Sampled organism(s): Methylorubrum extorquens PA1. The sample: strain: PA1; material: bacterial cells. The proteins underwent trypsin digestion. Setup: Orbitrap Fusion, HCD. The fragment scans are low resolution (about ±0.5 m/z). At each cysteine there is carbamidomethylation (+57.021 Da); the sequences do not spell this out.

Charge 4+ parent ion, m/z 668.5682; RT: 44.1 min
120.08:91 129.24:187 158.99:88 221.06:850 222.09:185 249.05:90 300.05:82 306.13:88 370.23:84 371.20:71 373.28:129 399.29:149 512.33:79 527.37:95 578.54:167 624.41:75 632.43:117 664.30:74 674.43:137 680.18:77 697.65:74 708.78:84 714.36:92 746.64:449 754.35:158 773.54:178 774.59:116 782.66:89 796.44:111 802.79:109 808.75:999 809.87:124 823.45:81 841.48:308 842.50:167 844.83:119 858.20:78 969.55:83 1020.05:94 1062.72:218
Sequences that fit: {"TFGEISSEEKHGVDWQSGNALSHR": 0.99}
PTMs: none | Mass error: +0.5 ppm | Backbone bonds with an ion: 11 of 23 | Order not fixed by the main ion series: T1-F2, S6-K10, H11-D14, G18-A20, S22-R24
Ion assignments: 399.29 is y3, 512.33 is y4, 754.35 is y7, 841.48 is y8, 969.55 is y9, 578.54 is y10^2+, 782.66 is y14^2+, 1062.72 is y19^2+, 708.78 is y19^3+, 746.64 is y20^3+, 808.75 is y22^3+, 249.05 is b2, 306.13 is b3, 773.54 is y14-18^2+, 221.06 is a2, 823.45 is y8-18 or a8, 664.30 is p-18^4+, 120.08 is imm. F, 158.99 is imm. W, 842.50 is y8 M+1